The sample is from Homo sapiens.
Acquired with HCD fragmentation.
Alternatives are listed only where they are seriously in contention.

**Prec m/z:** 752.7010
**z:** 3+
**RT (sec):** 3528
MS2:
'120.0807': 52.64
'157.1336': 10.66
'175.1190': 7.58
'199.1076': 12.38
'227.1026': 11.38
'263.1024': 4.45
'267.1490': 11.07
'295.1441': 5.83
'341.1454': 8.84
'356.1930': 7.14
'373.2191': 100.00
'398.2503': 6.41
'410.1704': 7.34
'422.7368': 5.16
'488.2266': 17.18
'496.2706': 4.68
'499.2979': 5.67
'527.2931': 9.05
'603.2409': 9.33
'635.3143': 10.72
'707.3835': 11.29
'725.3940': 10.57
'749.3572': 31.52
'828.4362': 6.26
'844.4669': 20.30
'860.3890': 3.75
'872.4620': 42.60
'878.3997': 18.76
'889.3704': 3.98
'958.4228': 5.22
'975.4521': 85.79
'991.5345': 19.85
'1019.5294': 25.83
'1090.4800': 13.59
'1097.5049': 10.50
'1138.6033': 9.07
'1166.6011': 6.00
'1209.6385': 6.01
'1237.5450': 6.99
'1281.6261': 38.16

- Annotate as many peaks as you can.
  y1 +R 175.1190, y3 +PT 373.2191, y5 +FD 635.3143, y6 +N 749.3572, y7 +E 878.3997, y8 +P 975.4521, y8++ 488.2266, y9 +D 1090.4800, y10 +F 1237.5450, b4 398.2503, b5 +E 527.2931, b7 +PT 725.3940, b8 +F 872.4620, b9 +F 1019.5294, b10 +F 1166.6011, b11 +D 1281.6261, y3-NH3 356.1930, y7-H2O 860.3890, y8-NH3 958.4228, b7-H2O 707.3835, a2 157.1336, a5 499.2979, a8 844.4669, a9 991.5345, a10 1138.6033, internal PT 199.1076, internal EP 227.1026, internal FD 263.1024, internal FF-CO 267.1490, internal FF 295.1441, internal PEN 341.1454, internal FFD 410.1704, internal PENFD 603.2409, imm F 120.0807

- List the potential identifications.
  ALGREPTFFFDPENFDPTR
Confidence: 0.99
Runners-up: n/a